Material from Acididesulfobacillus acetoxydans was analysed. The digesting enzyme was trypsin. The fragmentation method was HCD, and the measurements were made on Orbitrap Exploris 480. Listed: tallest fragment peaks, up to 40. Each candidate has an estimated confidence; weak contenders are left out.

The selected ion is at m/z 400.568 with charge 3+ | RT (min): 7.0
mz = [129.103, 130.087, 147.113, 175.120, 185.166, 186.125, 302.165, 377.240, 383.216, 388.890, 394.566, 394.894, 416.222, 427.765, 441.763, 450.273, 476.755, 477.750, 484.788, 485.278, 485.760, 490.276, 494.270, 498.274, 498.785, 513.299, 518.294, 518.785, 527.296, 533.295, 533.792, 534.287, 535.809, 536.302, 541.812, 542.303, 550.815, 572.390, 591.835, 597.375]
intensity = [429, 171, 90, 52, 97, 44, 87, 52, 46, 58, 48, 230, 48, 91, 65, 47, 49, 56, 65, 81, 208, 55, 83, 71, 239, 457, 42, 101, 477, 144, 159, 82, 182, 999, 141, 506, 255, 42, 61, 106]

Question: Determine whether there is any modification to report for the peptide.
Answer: Negative.

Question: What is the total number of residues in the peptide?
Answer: Length: 10 residues.

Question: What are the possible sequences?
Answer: VLRIDRENGK (0.99)

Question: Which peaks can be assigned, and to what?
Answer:
542.30	y9-17^2
527.30	b9^2
129.10	y1-18
550.82	y9^2
498.79	b8^2
394.89	precursor-17^3
485.76	y8-17^2
130.09	y1-17
541.81	y9-18^2
597.38	b5
518.79	b9-17^2
185.17	a2
147.11	y1
302.17	y5^2
494.27	y8^2
441.76	b7^2
490.28	b8-17^2
377.24	b6^2
394.57	precursor-18^3
416.22	y7^2
186.13	y2-18
518.29	b9-18^2